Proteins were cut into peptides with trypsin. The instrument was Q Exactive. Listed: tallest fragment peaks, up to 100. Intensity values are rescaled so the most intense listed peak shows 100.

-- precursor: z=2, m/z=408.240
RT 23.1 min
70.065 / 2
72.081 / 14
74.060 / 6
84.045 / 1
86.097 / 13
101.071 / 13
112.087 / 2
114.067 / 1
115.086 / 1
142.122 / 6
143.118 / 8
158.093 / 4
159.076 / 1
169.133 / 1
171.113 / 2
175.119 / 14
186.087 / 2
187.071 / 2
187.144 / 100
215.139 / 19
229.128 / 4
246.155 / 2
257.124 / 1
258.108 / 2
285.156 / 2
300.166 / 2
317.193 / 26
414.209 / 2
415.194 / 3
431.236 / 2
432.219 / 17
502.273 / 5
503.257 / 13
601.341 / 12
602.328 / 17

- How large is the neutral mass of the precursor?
  Result 814.465 Da; calc: (m/z − 1.00728) × 2.

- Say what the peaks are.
  y1 at 175.119 | y2 at 246.155 | y3 at 317.193 | y4 at 431.236 | y5 at 502.273 | y6 at 601.341 | b2 at 215.139 | y1-NH3 at 158.093 | y2-NH3 at 229.128 | y3-NH3 at 300.166 | y4-NH3 at 414.209 | a1 at 74.060 | a2 at 187.144 | internal VA-CO at 143.118 | internal VA at 171.113 | internal AN at 186.087 | internal ANA at 257.124 | internal VAN at 285.156 | imm V at 72.081 | imm L/I at 86.097 | imm R-NH3 at 112.087

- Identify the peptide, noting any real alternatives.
  1. TIVANAAR (prob. 0.99)

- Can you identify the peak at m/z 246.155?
  The ion y2 accounts for m/z 246.155: the last 2 residues (AR), charge 1+.

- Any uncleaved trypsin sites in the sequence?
  Missed cleavages: none.